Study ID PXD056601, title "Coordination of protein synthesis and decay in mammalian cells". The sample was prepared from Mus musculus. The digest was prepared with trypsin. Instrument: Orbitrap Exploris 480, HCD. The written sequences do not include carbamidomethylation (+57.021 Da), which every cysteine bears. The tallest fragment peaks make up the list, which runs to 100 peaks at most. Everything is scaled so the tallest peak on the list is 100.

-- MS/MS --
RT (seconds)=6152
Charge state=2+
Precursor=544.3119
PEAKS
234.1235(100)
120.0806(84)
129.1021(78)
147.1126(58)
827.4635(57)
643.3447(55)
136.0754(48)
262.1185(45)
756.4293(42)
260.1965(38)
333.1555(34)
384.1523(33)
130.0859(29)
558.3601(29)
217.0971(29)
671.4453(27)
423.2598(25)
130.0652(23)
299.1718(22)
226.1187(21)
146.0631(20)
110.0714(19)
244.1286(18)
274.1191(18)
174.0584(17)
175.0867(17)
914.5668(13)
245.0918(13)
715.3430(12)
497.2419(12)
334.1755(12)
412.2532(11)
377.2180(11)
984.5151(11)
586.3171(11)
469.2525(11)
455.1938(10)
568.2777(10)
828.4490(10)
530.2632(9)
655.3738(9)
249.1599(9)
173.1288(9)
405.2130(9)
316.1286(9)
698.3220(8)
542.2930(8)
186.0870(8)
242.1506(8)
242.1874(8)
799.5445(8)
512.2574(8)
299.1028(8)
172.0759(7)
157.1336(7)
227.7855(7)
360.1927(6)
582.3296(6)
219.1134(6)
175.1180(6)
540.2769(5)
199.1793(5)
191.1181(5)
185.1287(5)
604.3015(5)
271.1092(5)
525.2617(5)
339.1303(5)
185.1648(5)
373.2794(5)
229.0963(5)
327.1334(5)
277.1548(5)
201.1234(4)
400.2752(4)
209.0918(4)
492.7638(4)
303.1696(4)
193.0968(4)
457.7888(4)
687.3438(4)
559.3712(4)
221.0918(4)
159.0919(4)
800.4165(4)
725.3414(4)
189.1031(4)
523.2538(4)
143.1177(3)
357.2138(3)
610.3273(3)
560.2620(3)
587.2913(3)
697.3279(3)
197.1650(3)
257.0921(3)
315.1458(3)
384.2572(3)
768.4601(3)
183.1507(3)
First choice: [+42.0106]-MDKLGQIIK (confidence 0.99)
PTMs: acetylation on the N-terminus
Molecular formula: C48H86N12O14S
Calculated mass: 1086.6107 Da
Matched intensity: 29%
Cleavages seen: 8 of 8
Protein match: Mixed lineage kinase domain-like protein (Mlkl, Q9D2Y4)
Taxon: Mus musculus
Measured neutral mass: 1086.609 Da
Fragment matches: y1 = 147.11 | y2 = 260.20 | y3 = 373.28 | y5 = 558.36 | y6 = 671.45 | y7 = 799.54 | y7++ = 400.28 | y8 = 914.57 | y8++ = 457.79 | b1 = 174.06 | b4 = 530.26 | b5 = 587.29 | b6 = 715.34 | y1-H2O = 129.10 | y1-NH3 = 130.09 | y2-H2O = 242.19 | b4-H2O = 512.26 | b6-H2O = 697.33 | b6-NH3 = 698.32 | a1 = 146.06 | internal LGQ = 299.17 | internal DKL = 357.21 | internal LGQI = 412.25
Likely also present: NFAIGYYLK, 2+, precursor 544.79. Ions: b2 = 262.12 | b3 = 333.16 | y3 = 423.26 | y5 = 643.34 | y6 = 756.43 | y7 = 827.46